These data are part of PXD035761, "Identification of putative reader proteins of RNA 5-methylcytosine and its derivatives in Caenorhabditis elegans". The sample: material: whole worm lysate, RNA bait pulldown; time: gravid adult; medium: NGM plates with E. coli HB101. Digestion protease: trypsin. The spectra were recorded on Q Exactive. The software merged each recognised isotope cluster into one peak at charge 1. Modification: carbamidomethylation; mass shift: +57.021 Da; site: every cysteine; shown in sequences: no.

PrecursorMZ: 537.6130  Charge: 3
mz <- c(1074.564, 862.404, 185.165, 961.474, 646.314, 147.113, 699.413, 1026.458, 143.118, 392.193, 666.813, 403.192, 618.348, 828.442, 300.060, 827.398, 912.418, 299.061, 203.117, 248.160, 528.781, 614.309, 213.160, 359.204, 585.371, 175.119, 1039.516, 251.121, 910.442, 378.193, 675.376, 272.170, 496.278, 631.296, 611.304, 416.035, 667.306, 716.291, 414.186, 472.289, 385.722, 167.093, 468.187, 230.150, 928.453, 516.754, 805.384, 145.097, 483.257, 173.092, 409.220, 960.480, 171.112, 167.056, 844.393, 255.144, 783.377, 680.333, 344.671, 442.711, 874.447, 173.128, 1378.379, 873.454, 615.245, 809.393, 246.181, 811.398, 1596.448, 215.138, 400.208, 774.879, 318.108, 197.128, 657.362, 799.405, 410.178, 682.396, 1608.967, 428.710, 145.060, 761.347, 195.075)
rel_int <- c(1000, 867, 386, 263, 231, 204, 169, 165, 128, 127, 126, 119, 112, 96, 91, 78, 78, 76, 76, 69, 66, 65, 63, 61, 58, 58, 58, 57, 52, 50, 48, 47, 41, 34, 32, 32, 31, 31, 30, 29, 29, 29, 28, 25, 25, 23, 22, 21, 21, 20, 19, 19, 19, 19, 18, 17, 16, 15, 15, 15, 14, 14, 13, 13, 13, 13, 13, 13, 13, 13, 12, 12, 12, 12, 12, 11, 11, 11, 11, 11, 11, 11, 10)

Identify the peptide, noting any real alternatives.
- RSSISDHENLISPR (prob. 99%)

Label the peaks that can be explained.
| m/z | ion |
|---|---|
| 175.119 | y1 |
| 255.144 | y2-NH3 |
| 272.170 | y2 |
| 359.204 | y3 |
| 392.193 | b7 2+ |
| 472.289 | y4 |
| 483.257 | y8 2+ |
| 585.371 | y5 |
| 646.314 | b6 |
| 682.396 | y6-NH3 |
| 699.413 | y6 |
| 783.377 | b7 |
| 912.418 | b8 |
| 1026.458 | b9 |

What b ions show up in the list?
b6, b7, b8 and b9.

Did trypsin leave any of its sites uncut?
Yes, 1; the enzyme did not cut after R1.

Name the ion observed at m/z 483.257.
m/z 483.257 represents y8 2+, namely the last 8 residues (HENLISPR), charge 2+.

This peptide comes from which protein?
Daf-12-interacting protein 1 (din-1, G5EGK6), residues 1470 to 1483.